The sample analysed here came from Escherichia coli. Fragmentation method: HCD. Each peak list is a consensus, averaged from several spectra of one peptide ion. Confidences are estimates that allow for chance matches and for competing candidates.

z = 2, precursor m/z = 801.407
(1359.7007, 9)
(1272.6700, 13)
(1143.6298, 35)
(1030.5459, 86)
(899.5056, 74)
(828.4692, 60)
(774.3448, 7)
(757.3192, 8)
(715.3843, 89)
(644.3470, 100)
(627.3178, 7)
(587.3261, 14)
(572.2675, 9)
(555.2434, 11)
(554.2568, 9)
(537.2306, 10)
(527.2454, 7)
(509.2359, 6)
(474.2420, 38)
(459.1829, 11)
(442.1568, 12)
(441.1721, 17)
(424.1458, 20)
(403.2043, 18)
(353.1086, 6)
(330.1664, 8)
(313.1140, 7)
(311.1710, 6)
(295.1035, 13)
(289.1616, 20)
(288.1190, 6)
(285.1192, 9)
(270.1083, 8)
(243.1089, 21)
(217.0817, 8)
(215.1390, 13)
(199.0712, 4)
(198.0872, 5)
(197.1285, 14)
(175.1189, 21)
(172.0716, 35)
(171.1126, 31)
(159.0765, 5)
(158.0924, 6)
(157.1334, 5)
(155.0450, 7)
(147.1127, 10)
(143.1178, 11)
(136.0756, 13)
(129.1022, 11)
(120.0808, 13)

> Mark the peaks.
int GI-CO at 143.1178; b2-NH3 at 155.0450; y1-NH3 at 158.0924; int AS at 159.0765; int GI at 171.1126; b2 at 172.0716; y1 at 175.1189; int SE-H2O at 199.0712; int SE at 217.0817; b3 at 243.1089; int ASE-H2O at 270.1083; int ASE at 288.1190; y3 at 289.1616; b4-NH3 at 313.1140; int SEI at 330.1664; y4 at 403.2043; b5-H2O at 441.1721; b5-NH3 at 442.1568; b5 at 459.1829; y5 at 474.2420; b6-H2O at 554.2568; b6-NH3 at 555.2434; b6 at 572.2675; y6 at 587.3261; y7-NH3 at 627.3178; y7 at 644.3470; y8 at 715.3843; b8-NH3 at 757.3192; b8 at 774.3448; y9 at 828.4692; y10 at 899.5056; y11 at 1030.5459; y12 at 1143.6298; y13 at 1272.6700; y14 at 1359.7007

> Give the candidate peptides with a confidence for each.
GNASEIMALAGIANGGR
Chance of being right: 0.99
Not ruled out: nothing close

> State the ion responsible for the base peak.
That's y7 at m/z 644.3470, in other words the last 7 residues (GIANGGR), charge 1+.

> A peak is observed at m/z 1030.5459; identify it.
The m/z 1030.5459 peak is y11, meaning the last 11 residues (MALAGIANGGR), charge 1+.

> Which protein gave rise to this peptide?
Hydroxyethylthiazole kinase (thiM, P76423), residues 126 to 142.